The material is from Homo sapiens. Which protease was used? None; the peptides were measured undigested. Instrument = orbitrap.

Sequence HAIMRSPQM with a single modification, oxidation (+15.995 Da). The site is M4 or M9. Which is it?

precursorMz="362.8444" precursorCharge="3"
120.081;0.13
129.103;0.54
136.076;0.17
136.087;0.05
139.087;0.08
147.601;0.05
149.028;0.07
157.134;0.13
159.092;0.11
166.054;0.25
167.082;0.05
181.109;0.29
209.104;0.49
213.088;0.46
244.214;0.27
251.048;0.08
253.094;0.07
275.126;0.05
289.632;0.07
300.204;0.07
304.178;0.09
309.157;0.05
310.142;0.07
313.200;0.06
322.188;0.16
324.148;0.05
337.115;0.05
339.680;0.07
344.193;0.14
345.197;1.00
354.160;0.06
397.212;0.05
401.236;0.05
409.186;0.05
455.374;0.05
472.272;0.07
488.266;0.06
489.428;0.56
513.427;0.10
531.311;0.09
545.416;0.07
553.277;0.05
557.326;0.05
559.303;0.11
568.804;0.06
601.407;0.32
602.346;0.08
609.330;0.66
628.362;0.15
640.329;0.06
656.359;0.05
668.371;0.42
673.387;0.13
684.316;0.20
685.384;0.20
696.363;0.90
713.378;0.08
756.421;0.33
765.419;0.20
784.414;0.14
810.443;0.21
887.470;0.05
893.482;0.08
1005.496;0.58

M9 bears the modification, and the peptide is HAIMRSPQM[+15.9949]. There is a fit between y1 at 166.054, b5 at 609.330 and b6 at 696.363 and M9, and none between y1 at 166.054, b5 at 609.330 and b6 at 696.363 and M4.

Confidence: very strong, 99%
Labelled peaks: y1 at 166.054, a2 at 181.109, b2 at 209.104, b3-18 at 304.178, b3 at 322.188, b6-18^2+ at 339.680, b7^2+ at 397.212, internal IMR at 401.236, internal AIMR at 472.272, internal IMRS at 488.266, b5 at 609.330, a6 at 668.371, b6 at 696.363